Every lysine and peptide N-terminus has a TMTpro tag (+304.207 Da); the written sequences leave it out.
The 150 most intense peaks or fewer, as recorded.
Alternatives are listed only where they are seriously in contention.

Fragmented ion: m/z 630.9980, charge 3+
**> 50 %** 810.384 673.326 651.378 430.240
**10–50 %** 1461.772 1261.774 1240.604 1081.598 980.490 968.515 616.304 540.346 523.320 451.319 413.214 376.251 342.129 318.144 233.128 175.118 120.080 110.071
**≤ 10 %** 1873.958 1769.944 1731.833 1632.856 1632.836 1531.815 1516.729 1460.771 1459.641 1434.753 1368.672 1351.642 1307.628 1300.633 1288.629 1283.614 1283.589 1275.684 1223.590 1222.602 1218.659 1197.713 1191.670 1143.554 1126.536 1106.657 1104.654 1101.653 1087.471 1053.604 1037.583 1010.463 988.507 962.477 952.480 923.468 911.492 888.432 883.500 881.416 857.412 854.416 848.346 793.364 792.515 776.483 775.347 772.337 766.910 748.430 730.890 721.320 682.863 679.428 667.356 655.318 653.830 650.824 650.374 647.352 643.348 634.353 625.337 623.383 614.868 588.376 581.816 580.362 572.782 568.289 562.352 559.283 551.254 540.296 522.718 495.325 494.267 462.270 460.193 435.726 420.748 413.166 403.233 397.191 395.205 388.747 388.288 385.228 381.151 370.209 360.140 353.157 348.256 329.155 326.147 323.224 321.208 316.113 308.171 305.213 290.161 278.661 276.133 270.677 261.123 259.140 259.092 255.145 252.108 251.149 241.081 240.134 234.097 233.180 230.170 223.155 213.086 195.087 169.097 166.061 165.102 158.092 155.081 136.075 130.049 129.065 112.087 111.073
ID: AFQPYGLHGGEPGTR
Certainty: 99%
Modified residues: only the fixed ones | Molecular formula: C79[13C]7H128N22[15N]2O24 | Mass error: +0.7 ppm | Explained intensity: 71% | Protein's organism: Mus musculus | Order not fixed by the main ion series: P12-T14
Peak labels: [(110.071, "imm. H"), (111.073, "imm. H isotope"), (112.087, "imm. R-NH3"), (120.080, "imm. F"), (136.075, "imm. Y"), (155.081, "PG internal"), (158.092, "y1-NH3"), (175.118, "y1"), (195.087, "HG internal"), (223.155, "LH-CO internal"), (233.128, "PY-CO internal"), (251.149, "LH internal"), (252.108, "HGG internal"), (259.140, "y2-NH3"), (261.123, "PY internal"), (276.133, "FQ internal"), (305.213, "whole tag"), (308.171, "GLH internal"), (318.144, "PYG internal"), (348.256, "a1"), (376.251, "b1"), (381.151, "HGGE internal"), (413.214, "y4-NH3"), (430.240, "y4"), (495.325, "a2"), (523.320, "b2"), (559.283, "y5"), (568.289, "PYGLH internal"), (616.304, "y6"), (623.383, "a3"), (634.353, "b3-NH3"), (651.378, "b3"), (655.318, "y7-H2O"), (673.326, "y7"), (748.430, "b4"), (793.364, "y8-NH3"), (810.384, "y8"), (883.500, "a5"), (911.492, "b5"), (923.468, "y9"), (962.477, "y10-H2O"), (968.515, "b6"), (980.490, "y10"), (1053.604, "a7"), (1081.598, "b7"), (1126.536, "y11-NH3"), (1143.554, "y11"), (1218.659, "b8"), (1222.602, "y12-H2O"), (1223.590, "y12-NH3"), (1240.604, "y12"), (1275.684, "b9"), (1351.642, "y13-NH3"), (1368.672, "y13")]

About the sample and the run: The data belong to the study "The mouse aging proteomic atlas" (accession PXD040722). The origin of the sample is Mus musculus. The proteins had been digested by trypsin. MS instrument: Orbitrap Fusion Lumos.